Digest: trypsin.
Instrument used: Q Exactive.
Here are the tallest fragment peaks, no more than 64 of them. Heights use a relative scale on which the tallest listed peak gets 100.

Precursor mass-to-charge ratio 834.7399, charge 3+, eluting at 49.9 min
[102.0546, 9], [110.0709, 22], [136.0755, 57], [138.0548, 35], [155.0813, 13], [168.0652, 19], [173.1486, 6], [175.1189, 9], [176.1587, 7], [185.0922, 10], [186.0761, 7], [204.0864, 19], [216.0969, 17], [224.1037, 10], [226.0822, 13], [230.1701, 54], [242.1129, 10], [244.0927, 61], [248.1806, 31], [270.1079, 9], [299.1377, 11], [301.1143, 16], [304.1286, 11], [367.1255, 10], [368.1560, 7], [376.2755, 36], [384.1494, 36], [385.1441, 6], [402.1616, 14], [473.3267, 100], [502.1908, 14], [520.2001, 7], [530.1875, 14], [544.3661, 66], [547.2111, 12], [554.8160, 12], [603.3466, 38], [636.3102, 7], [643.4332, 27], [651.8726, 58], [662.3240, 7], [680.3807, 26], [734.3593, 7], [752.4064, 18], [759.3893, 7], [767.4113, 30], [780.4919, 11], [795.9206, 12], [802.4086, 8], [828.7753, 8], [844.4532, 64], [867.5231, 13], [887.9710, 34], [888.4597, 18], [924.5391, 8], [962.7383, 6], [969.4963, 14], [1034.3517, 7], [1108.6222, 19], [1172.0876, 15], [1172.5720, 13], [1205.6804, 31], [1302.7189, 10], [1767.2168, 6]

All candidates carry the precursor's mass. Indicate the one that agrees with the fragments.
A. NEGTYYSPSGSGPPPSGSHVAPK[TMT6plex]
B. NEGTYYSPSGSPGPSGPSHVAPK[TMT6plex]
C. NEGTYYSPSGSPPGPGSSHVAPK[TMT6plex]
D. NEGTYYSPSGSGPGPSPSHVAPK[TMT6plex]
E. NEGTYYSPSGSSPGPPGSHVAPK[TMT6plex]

Candidate A, NEGTYYSPSGSGPPPSGSHVAPK[TMT6plex].

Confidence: 0.99
Ion assignments: immonium E (102.05), immonium H (110.07), immonium Y (136.08), int. GP (155.08), int. SP (185.09), a2 (216.10), int. PSG-H2O (224.10), b2-H2O (226.08), intact tag (230.17), int. PSG (242.11), b2 (244.09), b3 (301.11), y1 (376.28), b4-H2O (384.15), b4 (402.16), y2 (473.33), y3 (544.37), b5-H2O (547.21), y9 2+ (554.82), y10 2+ (603.35), y4 (643.43), y11 2+ (651.87), y12 2+ (680.38), y14 2+ (752.41), y5 (780.49), y15 2+ (795.92), y16 2+ (844.45), y6 (867.52), y17 2+ (887.97), y7 (924.54), y18 2+ (969.50), y9 (1108.62), y10 (1205.68), y11 (1302.72)